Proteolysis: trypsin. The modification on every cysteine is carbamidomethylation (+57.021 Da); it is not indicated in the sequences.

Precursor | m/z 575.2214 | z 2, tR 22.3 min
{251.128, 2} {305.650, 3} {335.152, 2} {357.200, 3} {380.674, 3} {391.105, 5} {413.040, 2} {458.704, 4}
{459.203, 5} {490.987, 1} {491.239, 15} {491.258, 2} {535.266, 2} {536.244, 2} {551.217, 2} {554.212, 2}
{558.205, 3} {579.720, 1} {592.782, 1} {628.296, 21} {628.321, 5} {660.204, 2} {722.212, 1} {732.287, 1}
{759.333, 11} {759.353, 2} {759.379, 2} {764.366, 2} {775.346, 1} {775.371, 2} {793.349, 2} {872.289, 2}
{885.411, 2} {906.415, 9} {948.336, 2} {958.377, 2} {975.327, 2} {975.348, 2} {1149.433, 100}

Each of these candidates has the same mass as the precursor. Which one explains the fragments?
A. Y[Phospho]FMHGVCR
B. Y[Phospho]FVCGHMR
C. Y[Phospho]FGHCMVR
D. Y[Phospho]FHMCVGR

Y[Phospho]FMHGVCR (A). Matched b and y fragment ions: 7 for A, 4 for B, 4 for C and 5 for D.

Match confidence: very high
Annotated peaks:
| m/z | ion |
|---|---|
| 335.15 | y2 |
| 391.11 | b2 |
| 491.24 | y4 |
| 628.30 | y5 |
| 759.33 | y6 |
| 906.42 | y7 |
| 975.33 | b7 |
| 1149.43 | precursor |